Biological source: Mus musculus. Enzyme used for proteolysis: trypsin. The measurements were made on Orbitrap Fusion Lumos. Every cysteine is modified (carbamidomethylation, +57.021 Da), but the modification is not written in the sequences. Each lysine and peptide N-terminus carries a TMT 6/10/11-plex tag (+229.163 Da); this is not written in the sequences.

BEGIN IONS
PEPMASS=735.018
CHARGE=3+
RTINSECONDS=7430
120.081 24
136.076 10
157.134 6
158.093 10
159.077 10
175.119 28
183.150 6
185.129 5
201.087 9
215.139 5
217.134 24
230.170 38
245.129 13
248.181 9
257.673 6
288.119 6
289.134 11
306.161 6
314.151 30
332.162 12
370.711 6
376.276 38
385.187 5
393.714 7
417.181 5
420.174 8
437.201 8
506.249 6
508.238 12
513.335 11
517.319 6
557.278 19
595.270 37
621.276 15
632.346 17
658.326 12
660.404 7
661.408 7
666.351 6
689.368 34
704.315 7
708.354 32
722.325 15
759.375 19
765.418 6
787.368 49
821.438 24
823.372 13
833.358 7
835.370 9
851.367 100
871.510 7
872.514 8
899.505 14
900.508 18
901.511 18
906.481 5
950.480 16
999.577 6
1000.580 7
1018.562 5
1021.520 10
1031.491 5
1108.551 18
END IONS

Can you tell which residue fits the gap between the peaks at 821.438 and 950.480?
A difference of 129.042 is observed; it matches glutamate (E), residue mass 129.043.

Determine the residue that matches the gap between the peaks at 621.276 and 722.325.
For a gap of 101.049, the match is threonine (T), with residue mass 101.048.

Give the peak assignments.
175.12 y1 +R, 306.16 y2 +M, 437.20 y3 +M, 508.24 y4 +A, 595.27 y5 +S, 708.35 y6 +L, 821.44 y7 +L, 950.48 y8 +E, 1021.52 y9 +A, 1108.55 y10 +S, 506.25 b2 +M(ox)E, 621.28 b3 +D, 722.33 b4 +T, 851.37 b5 +E, 158.09 y1-NH3, 289.13 y2-NH3, 420.17 y3-NH3, 557.28 b3-CH4SO, 658.33 b4-CH4SO, 704.32 b4-H2O, 787.37 b5-CH4SO, 833.36 b5-H2O, 1031.49 b7-CH4SO, 823.37 a5, 159.08 internal-SA, 201.09 internal-AE, 217.13 internal-PF-CO, 245.13 internal-PF, 288.12 internal-SAE, 314.15 internal-PFS-H2O, 332.16 internal-PFS, 120.08 immonium F, 230.17 whole tag

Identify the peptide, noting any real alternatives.
M(ox)EDTEPFSAELLSAMMR (confidence 0.99)
Apparently also in the isolation window: SSLDGPIVLAIEDFHK, charge 3, m/z 733.76; its peaks: 376.28 y1, 513.34 y2, 517.32 b3, 632.35 b4, 660.40 y3, 689.37 b5, 899.51 b7